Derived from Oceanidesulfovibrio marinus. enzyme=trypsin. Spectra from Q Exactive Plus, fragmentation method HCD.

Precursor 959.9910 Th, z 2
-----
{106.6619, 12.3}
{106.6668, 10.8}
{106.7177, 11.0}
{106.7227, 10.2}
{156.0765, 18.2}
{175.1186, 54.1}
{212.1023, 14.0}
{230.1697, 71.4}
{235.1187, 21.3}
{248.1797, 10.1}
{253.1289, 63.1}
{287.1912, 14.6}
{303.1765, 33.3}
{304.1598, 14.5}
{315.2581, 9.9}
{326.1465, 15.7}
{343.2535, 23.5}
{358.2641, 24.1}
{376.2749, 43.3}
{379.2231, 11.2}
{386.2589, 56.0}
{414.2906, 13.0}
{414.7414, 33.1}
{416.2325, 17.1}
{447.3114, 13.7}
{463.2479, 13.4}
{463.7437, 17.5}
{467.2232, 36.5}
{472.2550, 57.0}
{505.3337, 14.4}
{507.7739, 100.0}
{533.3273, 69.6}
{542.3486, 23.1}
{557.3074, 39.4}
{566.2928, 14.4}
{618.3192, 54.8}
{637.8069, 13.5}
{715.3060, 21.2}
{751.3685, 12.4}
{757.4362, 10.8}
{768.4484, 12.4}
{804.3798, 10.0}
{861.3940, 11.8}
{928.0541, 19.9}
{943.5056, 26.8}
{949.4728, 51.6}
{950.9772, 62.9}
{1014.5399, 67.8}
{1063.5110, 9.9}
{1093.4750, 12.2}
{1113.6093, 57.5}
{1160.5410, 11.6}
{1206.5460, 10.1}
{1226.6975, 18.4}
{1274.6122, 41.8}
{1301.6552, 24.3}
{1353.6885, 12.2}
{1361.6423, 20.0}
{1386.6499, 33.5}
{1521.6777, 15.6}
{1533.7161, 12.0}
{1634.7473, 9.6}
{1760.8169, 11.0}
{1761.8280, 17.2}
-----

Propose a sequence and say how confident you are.
[TMT6plex]-GVFPENIEADVSEQR (confidence 99%)

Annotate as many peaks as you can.
175.1186 y1
303.1765 y2
618.3192 y5
804.3798 y7
1386.6499 y12
1533.7161 y13
287.1912 b1
386.2589 b2
533.3273 b3
1301.6552 b10
358.2641 a2
505.3337 a3
950.9772 p-H2O++
230.1697 intact tag

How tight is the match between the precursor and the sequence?
Against the calculated m/z of 959.9890, the error is +2.1 ppm.